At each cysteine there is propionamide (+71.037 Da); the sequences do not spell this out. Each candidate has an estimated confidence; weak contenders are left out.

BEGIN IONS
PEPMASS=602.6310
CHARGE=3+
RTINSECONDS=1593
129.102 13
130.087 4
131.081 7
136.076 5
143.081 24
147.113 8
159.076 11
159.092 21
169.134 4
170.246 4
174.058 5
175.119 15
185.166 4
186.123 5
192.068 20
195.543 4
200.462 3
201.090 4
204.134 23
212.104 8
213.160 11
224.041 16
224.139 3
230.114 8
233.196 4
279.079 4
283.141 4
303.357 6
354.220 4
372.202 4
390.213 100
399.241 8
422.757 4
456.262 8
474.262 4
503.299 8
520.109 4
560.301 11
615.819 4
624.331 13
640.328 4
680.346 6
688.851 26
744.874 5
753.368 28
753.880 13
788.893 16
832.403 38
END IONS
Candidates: {"AASAEEQATIERNPYR": "confident, 99%"}
PTMs: none; Chemical formula: C75H120N24O28; Intensity explained: 38%; Species: Mus musculus; Precursor neutral mass: 1804.871 Da; Order taken from the database: A8-T9, I10-Y15
Annotation: immonium Y (136.076), b2 (143.081), y1 (175.119), b3-H2O (212.104), b3 (230.114), b4-H2O (283.141), y7++ (474.262), y9++ (560.301), y10-NH3++ (615.819), y10++ (624.331), y11-NH3++ (680.346), y11++ (688.851), y12++ (753.368), y13++ (788.893), y14++ (832.403)

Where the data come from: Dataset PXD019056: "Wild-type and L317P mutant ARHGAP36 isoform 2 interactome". Derived from Mus musculus. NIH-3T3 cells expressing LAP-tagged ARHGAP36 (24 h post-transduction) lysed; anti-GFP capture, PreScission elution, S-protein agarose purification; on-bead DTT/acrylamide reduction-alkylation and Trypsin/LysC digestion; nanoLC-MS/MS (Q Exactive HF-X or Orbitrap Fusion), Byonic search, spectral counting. The sample: strain: NIH-3T3; material: fibroblast cells; treatment: retroviral transduction of ARHGAP36-LAP; time: 24 hours after transduction; medium: DMEM with 10% calf serum; extract: LAP tandem affinity purification (anti-GFP and S-protein beads), on-bead digest. Digestion enzyme: trypsin.